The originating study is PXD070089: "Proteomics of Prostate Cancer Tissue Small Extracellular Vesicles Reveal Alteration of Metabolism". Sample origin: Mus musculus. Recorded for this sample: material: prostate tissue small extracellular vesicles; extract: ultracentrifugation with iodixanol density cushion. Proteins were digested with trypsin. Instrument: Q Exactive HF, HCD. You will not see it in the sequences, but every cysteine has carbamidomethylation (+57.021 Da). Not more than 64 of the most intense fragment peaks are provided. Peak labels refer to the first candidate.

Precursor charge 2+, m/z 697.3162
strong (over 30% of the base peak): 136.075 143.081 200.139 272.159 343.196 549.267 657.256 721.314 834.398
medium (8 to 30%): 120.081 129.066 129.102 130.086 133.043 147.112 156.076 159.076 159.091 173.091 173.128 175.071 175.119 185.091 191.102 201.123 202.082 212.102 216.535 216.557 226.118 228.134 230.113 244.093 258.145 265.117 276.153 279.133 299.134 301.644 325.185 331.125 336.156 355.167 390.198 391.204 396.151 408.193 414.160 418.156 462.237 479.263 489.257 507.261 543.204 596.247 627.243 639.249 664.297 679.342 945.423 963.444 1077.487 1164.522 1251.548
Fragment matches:
147.112,y1 +K
276.153,y2 +E
462.237,y3 +W
549.267,y4 +S
664.297,y5 +D
721.314,y6 +G
834.398,y7 +L
963.444,y8 +E
1077.487,y9 +N
1164.522,y10 +S
1251.548,y11 +S
143.081,b2 +AA
230.113,b3 +S
129.102,y1-H2O
130.086,y1-NH3
258.145,y2-H2O
945.423,y8-H2O
212.102,b3-H2O
299.134,b4-H2O
414.160,b5-NH3
543.204,b6-NH3
159.076,internal-AS
175.071,internal-SS
202.082,internal-SN
244.093,internal-NE
331.125,internal-SNE
418.156,internal-SSNE
159.091,imm. W
Candidates, best first: {"AASSNELGDSWEK": "very strong, 99%"}
Modifications: none; Error: +1.5 ppm; Intensity explained: 52%; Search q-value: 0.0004; Source protein: Mucin-2 (Fcgbpl1, E9PVG8); Position in protein: 991-1003; Observed mass: 1392.618 Da; Peptide ends: one end was not made by the enzyme; Stretches of unproven order: none